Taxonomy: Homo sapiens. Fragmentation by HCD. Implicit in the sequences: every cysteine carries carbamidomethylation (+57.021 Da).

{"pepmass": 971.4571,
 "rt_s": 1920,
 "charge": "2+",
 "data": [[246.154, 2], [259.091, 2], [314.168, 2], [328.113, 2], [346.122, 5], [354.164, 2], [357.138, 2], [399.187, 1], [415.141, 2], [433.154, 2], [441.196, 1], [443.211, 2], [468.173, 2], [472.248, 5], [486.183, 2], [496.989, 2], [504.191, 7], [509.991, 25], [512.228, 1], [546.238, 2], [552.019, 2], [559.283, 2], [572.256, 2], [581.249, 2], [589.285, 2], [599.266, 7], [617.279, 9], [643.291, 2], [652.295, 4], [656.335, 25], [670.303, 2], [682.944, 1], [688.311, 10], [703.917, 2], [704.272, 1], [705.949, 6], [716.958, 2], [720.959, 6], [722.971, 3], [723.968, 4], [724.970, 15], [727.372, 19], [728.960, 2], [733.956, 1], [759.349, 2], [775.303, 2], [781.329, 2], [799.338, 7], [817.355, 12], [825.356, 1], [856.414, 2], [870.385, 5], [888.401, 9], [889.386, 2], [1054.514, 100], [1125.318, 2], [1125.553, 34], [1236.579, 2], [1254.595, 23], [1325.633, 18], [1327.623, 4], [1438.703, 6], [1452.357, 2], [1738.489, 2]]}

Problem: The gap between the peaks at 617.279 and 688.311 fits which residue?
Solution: That is a gap of 71.032, so it matches alanine (A) (residue mass 71.037).

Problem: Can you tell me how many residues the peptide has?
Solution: It has 19 residues.

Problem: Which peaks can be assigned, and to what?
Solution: y2 +AR at 246.154; y4 +PE at 472.248; y5 +S at 559.283; y6 +P at 656.335; y7 +A at 727.372; y8 +E at 856.414; y10 +PT at 1054.514; y11 +A at 1125.553; y12 +E at 1254.595; y13 +A at 1325.633; y14 +L at 1438.703; b5 at 504.191; b6 +L at 617.279; b7 +A at 688.311; b8 +E at 817.355; b9 +A at 888.401; y12-H2O at 1236.579; b4-H2O at 357.138; b5-H2O at 486.183; b6-H2O at 599.266; b7-H2O at 670.303; b8-H2O at 799.338; b9-H2O at 870.385; a6 at 589.285; int EE at 259.091; int ELA at 314.168; int SEE-H2O at 328.113; int SEE at 346.122; int EAPT at 399.187; int SSEE at 433.154; int EELA at 443.211

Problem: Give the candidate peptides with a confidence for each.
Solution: ASSEELAEAPTEAPSPEAR
Certainty: 99%

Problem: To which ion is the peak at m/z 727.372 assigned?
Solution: m/z 727.372, ion y7, the last 7 residues (APSPEAR), charge 1+.